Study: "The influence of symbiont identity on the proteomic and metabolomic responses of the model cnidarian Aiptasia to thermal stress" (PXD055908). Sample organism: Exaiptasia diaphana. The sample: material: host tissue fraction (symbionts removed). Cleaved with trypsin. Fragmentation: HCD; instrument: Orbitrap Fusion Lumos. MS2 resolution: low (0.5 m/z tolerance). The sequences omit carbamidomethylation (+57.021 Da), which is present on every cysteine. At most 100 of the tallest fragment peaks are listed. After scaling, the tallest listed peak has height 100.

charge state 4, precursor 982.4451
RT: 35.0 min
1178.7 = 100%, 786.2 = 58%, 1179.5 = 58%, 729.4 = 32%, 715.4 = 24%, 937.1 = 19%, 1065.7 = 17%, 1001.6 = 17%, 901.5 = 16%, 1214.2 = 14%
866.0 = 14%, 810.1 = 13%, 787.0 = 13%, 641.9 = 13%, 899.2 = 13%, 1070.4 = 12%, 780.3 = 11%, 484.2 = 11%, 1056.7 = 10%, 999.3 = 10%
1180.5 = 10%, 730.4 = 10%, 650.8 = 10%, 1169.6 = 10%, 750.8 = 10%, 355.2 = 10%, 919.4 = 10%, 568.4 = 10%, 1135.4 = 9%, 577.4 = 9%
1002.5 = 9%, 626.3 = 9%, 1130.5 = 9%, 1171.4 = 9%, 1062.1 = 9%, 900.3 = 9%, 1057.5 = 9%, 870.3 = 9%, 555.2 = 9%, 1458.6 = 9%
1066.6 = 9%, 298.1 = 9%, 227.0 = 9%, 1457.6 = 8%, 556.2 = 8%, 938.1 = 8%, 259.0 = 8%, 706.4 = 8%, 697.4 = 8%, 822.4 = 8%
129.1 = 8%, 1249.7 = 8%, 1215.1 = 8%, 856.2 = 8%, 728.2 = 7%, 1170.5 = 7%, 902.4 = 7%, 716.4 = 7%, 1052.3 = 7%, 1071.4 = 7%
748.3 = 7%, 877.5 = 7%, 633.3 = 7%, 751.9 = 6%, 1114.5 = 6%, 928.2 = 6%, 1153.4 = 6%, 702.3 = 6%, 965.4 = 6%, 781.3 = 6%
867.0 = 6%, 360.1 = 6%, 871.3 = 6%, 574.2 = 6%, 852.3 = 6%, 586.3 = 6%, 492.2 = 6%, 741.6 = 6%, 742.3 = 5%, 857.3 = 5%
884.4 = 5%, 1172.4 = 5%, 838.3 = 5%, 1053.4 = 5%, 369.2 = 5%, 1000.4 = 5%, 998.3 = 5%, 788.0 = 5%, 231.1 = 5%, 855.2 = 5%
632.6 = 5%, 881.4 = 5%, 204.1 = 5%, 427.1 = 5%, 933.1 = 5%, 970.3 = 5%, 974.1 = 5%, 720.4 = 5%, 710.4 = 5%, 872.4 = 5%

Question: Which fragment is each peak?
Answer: 492.2 [y4] | 748.3 [y7] | 877.5 [y8] | 1135.4 [y10] | 568.4 [y10^2] | 1457.6 [y13] | 729.4 [y13^2] | 822.4 [y15^2] | 866.0 [y16^2] | 901.5 [y17^2] | 937.1 [y18^2] | 1001.6 [y19^2] | 1065.7 [y20^2] | 1130.5 [y21^2] | 1178.7 [y22^2] | 1214.2 [y23^2] | 810.1 [y23^3] | 1249.7 [y24^2] | 574.2 [b5] | 702.3 [b6] | 870.3 [b8] | 999.3 [b9] | 1070.4 [b10] | 586.3 [b11^2] | 650.8 [b12^2] | 715.4 [b13^2] | 750.8 [b14^2] | 129.1 [y1-H2O] | 1056.7 [y20-H2O^2] | 1169.6 [y22-H2O^2] | 298.1 [b3-H2O] | 852.3 [b8-H2O] | 786.2 [y22^3 or b15^2] | 1171.4 [b11 or b23^2] | 871.3 [b8 iso1] | 1000.4 [b9 iso1] | 1071.4 [b10 iso1] | 1458.6 [y13 iso1]

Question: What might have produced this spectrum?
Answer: EGEEEKPAEATEEAAPEQEAASGEPPKEEEGAKEESK
Probability correct: 0.99
Alternatives: none

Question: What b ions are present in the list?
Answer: b5, b6, b8, b9, b10, b11, b12, b13 and b14.